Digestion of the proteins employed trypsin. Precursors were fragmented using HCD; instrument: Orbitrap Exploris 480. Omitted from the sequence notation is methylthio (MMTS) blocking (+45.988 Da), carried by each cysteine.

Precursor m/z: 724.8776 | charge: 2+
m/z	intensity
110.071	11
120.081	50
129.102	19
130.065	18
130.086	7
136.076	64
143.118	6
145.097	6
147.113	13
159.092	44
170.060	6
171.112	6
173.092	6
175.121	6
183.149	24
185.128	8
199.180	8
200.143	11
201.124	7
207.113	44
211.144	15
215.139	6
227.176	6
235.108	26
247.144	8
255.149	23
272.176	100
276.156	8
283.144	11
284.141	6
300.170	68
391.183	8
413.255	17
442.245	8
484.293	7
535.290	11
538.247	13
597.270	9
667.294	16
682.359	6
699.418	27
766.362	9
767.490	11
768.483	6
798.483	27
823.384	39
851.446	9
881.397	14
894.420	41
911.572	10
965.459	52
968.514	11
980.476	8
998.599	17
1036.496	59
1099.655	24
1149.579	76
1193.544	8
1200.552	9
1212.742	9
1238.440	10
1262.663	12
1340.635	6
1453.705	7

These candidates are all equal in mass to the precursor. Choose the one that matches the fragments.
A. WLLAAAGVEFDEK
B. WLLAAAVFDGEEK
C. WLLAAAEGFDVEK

A fits best. Number of matched b and y ions: 15 for A, 11 for B and 11 for C.

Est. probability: 99%
Identified fragments: {"120.081": "F immonium", "129.102": "y1-H2O", "130.086": "y1-NH3", "147.113": "y1", "159.092": "W immonium", "185.128": "int LA", "199.180": "int LL-CO", "227.176": "int LL", "272.176": "a2", "276.156": "y2", "300.170": "b2", "391.183": "y3", "413.255": "b3", "484.293": "b4", "538.247": "y4", "667.294": "y5", "766.362": "y6", "823.384": "y7", "894.420": "y8", "965.459": "y9", "1036.496": "y10", "1149.579": "y11", "1262.663": "y12"}